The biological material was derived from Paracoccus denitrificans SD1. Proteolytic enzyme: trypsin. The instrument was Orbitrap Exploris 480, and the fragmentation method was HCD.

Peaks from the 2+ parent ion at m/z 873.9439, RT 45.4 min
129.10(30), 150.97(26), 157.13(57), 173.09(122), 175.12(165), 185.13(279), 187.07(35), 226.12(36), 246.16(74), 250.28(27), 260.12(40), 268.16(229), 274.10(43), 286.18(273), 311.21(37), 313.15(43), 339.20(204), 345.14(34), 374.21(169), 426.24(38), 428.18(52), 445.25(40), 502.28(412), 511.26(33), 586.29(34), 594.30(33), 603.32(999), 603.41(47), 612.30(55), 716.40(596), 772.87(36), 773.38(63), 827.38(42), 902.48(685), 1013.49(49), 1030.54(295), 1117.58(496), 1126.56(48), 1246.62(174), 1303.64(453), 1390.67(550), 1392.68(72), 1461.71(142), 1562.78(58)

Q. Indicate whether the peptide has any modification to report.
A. No, none to report.

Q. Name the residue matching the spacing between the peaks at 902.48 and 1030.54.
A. A difference of 128.06 is observed; it matches glutamine (Q), residue mass 128.06.

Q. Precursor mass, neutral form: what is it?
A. Computed: 1745.873 Da. Method: (m/z − 1.00728) × 2.

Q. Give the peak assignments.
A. 175.12 (y1); 246.16 (y2); 374.21 (y3); 445.25 (y4); 502.28 (y5); 603.32 (y6); 716.40 (y7); 902.48 (y8); 1030.54 (y9); 1117.58 (y10); 1246.62 (y11); 1303.64 (y12); 1390.67 (y13); 1461.71 (y14); 185.13 (b2); 286.18 (b3); 586.29 (y6-17); 772.87 (y15-18^2); 268.16 (b3-18); 339.20 (b4-18); 426.24 (b5-18); 612.30 (b7-18); 827.38 (b9-18); 1126.56 (b11-18); 157.13 (a2); 173.09 (AT internal); 187.07 (GE internal); 260.12 (TAS internal); 274.10 (SGE internal); 345.14 (ESQ internal)

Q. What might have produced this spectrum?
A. IATASGESQWITGAQAR, confident, 99%

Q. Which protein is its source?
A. Riboflavin biosynthesis protein RibD (Pden_1561, A1B2B7), residues 155 to 171.

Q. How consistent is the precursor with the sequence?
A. The m/z should be 873.9421 in theory, so the error is +2.1 ppm.